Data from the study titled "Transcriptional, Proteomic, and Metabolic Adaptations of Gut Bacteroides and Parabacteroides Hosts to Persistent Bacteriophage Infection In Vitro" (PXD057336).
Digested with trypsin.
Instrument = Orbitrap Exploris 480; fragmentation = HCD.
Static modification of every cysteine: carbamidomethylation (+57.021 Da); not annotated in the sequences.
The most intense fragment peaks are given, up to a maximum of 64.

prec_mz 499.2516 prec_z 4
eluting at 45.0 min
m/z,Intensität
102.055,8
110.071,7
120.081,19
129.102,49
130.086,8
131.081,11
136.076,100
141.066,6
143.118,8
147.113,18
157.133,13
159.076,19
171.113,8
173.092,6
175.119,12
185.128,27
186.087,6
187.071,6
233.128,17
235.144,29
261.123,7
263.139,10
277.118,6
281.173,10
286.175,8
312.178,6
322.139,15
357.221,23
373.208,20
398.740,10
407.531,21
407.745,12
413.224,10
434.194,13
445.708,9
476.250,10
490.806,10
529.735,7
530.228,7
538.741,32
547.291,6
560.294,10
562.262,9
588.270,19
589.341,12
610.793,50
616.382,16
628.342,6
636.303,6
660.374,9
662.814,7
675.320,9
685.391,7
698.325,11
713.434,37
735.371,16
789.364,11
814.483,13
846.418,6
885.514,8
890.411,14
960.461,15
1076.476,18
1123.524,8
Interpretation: AKEFIANPYNDETKPEK
How sure: 0.99
Next best: none close
Molecular formula: C89H136N22O30 | Calculated mass: 1992.9793 Da | Mass error: -1.0 ppm | Order taken from the database: A1-F4, I5-A6, D11-K14, P15-E16
Interpreted peaks: 147.113 [y1+] | 373.208 [y3+] | 846.418 [y7+] | 960.461 [y8+] | 1123.524 [y9+] | 562.262 [y9++] | 610.793 [y10++] | 407.531 [y10+++] | 476.250 [b4+] | 660.374 [b6+] | 129.102 [y1-H2O+] | 130.086 [y1-NH3+] | 102.055 [immonium E] | 120.081 [immonium F] | 136.076 [immonium Y]
Likely also present: TGYVGETNDFTHR (3+), giving 159.076 [b2+] | 175.119 [y1+] | 312.178 [y2+] | 322.139 [b3+] | 413.224 [y3+] | 560.294 [y4+] | 675.320 [y5+] | 789.364 [y6+] | 890.411 [y7+] | 1076.476 [y9+]